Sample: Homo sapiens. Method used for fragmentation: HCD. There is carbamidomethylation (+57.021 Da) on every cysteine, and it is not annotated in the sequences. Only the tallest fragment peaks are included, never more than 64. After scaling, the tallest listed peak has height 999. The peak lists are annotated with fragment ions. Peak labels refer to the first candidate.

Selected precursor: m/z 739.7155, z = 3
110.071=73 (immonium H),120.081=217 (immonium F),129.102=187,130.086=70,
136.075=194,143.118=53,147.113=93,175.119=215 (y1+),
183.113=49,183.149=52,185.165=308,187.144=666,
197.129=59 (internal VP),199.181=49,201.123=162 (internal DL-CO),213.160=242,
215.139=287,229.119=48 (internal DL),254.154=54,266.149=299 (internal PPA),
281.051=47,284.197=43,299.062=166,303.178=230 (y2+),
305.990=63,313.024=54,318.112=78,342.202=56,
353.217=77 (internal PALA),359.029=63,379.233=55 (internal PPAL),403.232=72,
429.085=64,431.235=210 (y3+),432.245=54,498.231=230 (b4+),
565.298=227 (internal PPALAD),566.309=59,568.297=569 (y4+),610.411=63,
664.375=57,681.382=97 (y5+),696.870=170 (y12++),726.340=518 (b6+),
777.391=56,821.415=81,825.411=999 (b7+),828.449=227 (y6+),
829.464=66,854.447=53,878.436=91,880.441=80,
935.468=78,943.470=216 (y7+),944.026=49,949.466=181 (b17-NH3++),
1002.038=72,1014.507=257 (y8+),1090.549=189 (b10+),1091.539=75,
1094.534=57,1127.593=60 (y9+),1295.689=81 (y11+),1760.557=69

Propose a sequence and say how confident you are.
RPEDLDVPPALADFIHQQR (0.90)